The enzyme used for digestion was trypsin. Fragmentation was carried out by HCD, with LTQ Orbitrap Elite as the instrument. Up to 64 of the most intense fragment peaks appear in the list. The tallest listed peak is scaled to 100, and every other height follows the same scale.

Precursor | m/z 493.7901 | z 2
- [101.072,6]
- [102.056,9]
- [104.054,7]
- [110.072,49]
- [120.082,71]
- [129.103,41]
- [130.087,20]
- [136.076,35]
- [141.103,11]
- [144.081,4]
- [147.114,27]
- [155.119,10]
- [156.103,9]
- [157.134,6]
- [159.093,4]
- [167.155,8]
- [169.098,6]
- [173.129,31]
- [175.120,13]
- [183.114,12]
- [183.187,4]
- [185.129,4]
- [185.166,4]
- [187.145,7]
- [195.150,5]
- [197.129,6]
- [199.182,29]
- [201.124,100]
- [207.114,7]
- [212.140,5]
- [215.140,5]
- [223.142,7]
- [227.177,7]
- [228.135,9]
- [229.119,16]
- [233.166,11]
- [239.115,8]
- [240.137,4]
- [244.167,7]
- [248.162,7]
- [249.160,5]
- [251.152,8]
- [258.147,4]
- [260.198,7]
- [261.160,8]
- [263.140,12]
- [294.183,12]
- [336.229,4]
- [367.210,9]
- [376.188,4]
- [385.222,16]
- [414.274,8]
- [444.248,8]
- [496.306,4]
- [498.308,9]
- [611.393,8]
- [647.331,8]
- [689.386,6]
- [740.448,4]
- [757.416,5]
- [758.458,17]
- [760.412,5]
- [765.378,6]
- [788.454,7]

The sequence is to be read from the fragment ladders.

For precursor m/z 493.7901 and charge 2+: neutral mass 985.566 Da.

y ladder from the C-terminus, baseline water + proton = 19.018:
y1 147.114: +128.096 = K
y2 248.162: +101.048 = T
y3 385.222: +137.060 = H
y4 498.308: +113.086 = L/I
y5 611.393: +113.085 = L/I
y6 758.458: +147.065 = F
From: last y ion; to: whole peptide (MH+); difference: 228.11 = a gap consistent with D + L/I, or E + V

For the b series, read from the N-terminus and start from a proton (1.007):
b2 229.119: +228.112 = a gap consistent with D + L/I, or E + V, or M + P
b3 376.188: +147.069 = F

These singly charged ions give only part of the sequence: {228.112}FLLHTK. I and L are not distinguished.

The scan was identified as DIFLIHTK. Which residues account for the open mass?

- DI: calculated 228.111, observed 228.112
Total: 985.560 Da calculated, 985.566 Da from the precursor.

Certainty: 99%
Ion assignments: 147.114 y1 | 248.162 y2 | 385.222 y3 | 498.308 y4 | 611.393 y5 | 758.458 y6 | 229.119 b2 | 376.188 b3 | 129.103 y1-H2O | 130.087 y1-NH3 | 367.210 y3-H2O | 740.448 y6-H2O | 201.124 a2 | 199.182 int(LI-CO) | 227.177 int(LI) | 233.166 int(IF-CO) | 239.115 int(HT) | 251.152 int(IH) | 261.160 int(IF) | 110.072 imm. H | 120.082 imm. F